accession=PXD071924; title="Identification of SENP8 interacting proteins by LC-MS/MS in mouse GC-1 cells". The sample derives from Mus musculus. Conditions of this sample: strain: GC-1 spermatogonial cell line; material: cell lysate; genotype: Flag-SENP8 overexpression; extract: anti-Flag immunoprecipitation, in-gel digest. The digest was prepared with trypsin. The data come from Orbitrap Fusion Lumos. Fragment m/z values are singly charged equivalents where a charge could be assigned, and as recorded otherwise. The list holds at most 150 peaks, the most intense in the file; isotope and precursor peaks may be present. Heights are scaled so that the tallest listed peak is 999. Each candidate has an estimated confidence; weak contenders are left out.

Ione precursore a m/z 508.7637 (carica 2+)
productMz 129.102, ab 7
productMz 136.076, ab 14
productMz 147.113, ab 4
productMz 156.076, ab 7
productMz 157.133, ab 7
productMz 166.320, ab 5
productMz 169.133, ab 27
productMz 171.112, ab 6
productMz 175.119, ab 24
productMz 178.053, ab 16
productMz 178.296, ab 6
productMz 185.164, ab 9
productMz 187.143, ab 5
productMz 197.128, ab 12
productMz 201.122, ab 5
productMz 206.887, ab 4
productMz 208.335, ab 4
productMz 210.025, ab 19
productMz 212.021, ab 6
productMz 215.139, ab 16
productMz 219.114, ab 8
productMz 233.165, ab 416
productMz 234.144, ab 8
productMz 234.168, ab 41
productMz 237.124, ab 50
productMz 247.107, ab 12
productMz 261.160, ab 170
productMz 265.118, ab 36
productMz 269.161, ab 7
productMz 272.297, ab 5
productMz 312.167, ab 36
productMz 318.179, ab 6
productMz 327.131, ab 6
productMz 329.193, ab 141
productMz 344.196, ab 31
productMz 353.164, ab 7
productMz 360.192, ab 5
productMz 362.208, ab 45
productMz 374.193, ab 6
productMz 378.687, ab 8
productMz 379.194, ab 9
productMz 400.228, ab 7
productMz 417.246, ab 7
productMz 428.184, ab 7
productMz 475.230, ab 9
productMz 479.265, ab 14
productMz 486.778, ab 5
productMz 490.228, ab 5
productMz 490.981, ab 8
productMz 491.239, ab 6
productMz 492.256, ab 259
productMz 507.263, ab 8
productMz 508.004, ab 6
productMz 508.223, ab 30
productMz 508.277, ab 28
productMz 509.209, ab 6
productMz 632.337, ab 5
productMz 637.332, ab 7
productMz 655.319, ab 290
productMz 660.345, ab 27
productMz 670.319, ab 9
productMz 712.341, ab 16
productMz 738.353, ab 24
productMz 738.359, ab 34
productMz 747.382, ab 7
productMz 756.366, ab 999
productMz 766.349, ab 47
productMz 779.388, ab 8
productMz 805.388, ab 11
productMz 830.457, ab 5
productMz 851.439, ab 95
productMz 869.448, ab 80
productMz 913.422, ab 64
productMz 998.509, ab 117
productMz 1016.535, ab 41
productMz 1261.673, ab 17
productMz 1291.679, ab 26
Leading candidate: FLTYYPGR
Posterior probability: 0.99
Modifications: none
Chemical formula: C50H69N11O12
Monoisotopic mass: 1015.5127 Da
Mass error: +0.1 ppm
Explained intensity: 79%
Bonds covered: 6 of 7
From protein: Cyclin-dependent kinase 11B (Cdk11b, P24788)
Residues: 692-699
Peak annotations:
| m/z | ion |
|---|---|
| 756.366 | y6 |
| 233.165 | a2 |
| 655.319 | y5 |
| 492.256 | y4 |
| 261.160 | b2 |
| 329.193 | y3 |
| 851.439 | y7-H2O |
| 869.448 | y7 |
| 237.124 | int(TY-CO) |
| 362.208 | b3 |
| 234.168 | a2+i |
| 265.118 | int(TY) |
| 312.167 | y3-NH3 |
| 738.359 | y6-H2O |
| 344.196 | b3-H2O |
| 175.119 | y1 |
| 215.139 | int(LT) |
| 136.076 | imm(Y) |
| 247.107 | int(TY-H2O) |
| 197.128 | int(LT-H2O) |
| 475.230 | y4-NH3 |
| 670.319 | b5-H2O |
| 378.687 | y6(2+) |
| 428.184 | int(TYY) |
| 187.143 | int(LT-CO) |